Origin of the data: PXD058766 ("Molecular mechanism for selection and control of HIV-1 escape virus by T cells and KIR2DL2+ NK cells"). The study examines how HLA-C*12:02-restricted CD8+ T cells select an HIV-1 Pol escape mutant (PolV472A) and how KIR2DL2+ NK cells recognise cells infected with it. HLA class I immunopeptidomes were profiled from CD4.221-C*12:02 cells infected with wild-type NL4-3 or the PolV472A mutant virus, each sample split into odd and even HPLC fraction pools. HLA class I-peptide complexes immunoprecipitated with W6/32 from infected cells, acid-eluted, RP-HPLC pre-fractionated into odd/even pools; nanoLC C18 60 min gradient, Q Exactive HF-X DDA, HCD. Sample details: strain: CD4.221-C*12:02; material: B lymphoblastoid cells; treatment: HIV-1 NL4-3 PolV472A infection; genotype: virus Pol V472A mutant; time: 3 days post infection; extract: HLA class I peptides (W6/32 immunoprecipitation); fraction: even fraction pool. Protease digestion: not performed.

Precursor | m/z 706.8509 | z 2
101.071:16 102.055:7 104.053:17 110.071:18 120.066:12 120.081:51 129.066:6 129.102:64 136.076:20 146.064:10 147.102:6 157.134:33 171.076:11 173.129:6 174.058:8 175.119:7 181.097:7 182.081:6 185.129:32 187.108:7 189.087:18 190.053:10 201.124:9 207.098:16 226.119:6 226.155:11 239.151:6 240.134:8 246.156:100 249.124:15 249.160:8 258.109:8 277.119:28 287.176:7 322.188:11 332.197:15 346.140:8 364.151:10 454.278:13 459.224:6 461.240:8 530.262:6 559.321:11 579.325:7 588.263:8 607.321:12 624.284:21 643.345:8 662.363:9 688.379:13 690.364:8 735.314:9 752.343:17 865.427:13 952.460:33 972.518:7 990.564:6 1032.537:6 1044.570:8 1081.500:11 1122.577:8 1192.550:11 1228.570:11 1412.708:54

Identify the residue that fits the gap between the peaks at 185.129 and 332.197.
For a gap of 147.068, the match is phenylalanine (F), with residue mass 147.068.

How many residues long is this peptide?
13 residues.

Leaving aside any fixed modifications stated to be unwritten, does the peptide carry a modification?
Nope.

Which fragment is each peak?
y1+ at 120.066, y2+ at 207.098, y6+ at 624.284, y7+ at 752.343, y8+ at 865.427, y9+ at 952.460, y10+ at 1081.500, y11+ at 1228.570, b2+ at 185.129, b3+ at 332.197, b4+ at 461.240, b9+ at 1032.537, y1-H2O+ at 102.055, y2-H2O+ at 189.087, y7-NH3+ at 735.314, b5-H2O+ at 530.262, b6-H2O+ at 643.345, a2+ at 157.134, int. FES-H2O at 346.140, int. FES at 364.151, int. QKDS at 459.224, imm. Q at 101.071, imm. F at 120.081

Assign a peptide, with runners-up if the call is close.
AIFESIQKDSSST, very high, 99%

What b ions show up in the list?
b2, b3, b4 and b9.

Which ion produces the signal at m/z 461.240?
Peak m/z 461.240 -> b4+: the first 4 residues (AIFE), charge 1+.